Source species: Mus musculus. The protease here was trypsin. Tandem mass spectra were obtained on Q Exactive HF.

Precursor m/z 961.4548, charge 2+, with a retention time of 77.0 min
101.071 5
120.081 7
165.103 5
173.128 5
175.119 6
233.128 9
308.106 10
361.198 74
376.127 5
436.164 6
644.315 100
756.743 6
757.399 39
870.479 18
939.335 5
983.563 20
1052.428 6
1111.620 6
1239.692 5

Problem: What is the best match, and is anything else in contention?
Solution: FC(+57.02)QSC(+57.02)QQLLLPADWR [confident, 99%]

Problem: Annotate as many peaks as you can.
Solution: 175.12 [y1], 361.20 [y2], 644.32 [y5], 757.40 [y6], 870.48 [y7], 983.56 [y8], 1111.62 [y9], 1239.69 [y10], 308.11 [b2], 436.16 [b3], 939.34 [b7], 1052.43 [b8], 376.13 [C(+57.02)QS internal], 101.07 [Imm-Q], 120.08 [Imm-F]

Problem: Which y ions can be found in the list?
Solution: y1, y2, y5, y6, y7, y8, y9 and y10.

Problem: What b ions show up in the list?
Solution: b2, b3, b7 and b8.

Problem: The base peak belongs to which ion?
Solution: The annotation at m/z 644.315 is y5, which stands for the last 5 residues (PADWR), charge 1+.